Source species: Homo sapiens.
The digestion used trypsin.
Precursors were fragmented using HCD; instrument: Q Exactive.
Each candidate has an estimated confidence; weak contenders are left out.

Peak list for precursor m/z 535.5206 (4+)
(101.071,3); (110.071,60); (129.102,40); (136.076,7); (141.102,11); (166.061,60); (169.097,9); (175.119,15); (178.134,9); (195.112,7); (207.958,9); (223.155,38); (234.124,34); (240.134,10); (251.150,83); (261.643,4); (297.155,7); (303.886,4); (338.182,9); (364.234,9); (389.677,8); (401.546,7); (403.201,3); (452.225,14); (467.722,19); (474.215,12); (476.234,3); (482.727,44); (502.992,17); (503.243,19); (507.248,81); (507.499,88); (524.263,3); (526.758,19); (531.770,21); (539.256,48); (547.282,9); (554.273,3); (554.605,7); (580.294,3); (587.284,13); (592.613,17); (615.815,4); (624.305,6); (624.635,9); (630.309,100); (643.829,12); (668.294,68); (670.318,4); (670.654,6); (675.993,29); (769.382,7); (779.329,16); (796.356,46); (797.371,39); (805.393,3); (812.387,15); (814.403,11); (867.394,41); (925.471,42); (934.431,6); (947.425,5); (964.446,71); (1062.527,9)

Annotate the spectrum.
* 175.119 = y1 +R
* 338.182 = y2 +Y
* 452.225 = y3 +N
* 539.256 = y4 +S
* 668.294 = y5 +E
* 796.356 = y6 +Q
* 867.394 = y7 +A
* 964.446 = y8 +P
* 482.727 = y8^2
* 554.273 = y14^3
* 592.613 = y15^3 +D
* 630.309 = y16^3 +I
* 675.993 = y17^3 +H
* 507.248 = y17^4
* 251.150 = b2 +IH
* 364.234 = b3 +I
* 240.134 = b4^2 +D
* 524.263 = b9^2
* 779.329 = y6-17
* 389.677 = y6-18^2
* 947.425 = y8-17
* 474.215 = y8-17^2
* 223.155 = a2
* 141.102 = PA-28 internal
* 169.097 = PA internal
* 297.155 = PAQ internal
* 101.071 = immonium Q
* 110.071 = immonium H
* 136.076 = immonium Y
* 507.499 = y17^4 isotope

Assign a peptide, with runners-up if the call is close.
IHIDRGPEEKPAQESNYR
Assignment confidence: 99%